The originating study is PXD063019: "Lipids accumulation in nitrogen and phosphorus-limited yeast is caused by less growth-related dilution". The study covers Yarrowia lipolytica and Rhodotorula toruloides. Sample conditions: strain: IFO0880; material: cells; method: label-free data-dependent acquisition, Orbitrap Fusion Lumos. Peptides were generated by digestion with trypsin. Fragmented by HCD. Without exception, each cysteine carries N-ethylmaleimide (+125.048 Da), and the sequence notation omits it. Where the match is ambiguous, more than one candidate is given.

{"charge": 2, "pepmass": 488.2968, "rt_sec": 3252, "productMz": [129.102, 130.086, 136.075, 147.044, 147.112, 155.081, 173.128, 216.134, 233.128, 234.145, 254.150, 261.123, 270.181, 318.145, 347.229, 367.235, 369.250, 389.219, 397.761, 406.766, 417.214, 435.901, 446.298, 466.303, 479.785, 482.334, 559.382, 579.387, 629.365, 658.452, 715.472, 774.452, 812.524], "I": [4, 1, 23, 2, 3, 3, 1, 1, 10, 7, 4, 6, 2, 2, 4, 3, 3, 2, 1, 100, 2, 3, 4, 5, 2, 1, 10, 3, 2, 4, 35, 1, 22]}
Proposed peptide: YPGVLVISK
Assignment confidence: confident, 99%
Modifications: none
Molecular formula: C47H78N10O12
Monoisotopic mass: 974.5801 Da
Error: -1.0 ppm
Matched intensity: 97%
Cleavages seen: 8 of 8
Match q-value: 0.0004
Neutral mass: 974.579 Da
Order not fixed by the main ion series: none
Ion assignments:
129.102 y1-H2O+
130.086 y1-NH3+
136.075 immonium Y
147.112 y1+
155.081 int. PG
216.134 y2-H2O+
233.128 a2+
234.145 y2+
254.150 int. PGV
261.123 b2+
270.181 int. GVL
318.145 b3+
347.229 y3+
367.235 int. PGVL
369.250 int. GVLV
389.219 a4+
397.761 y8-H2O++
406.766 y8++
417.214 b4+
446.298 y4+
466.303 int. PGVLV
479.785 parent-NH3++
559.382 y5+
579.387 int. PGVLVI
629.365 b6+
658.452 y6+
715.472 y7+
812.524 y8+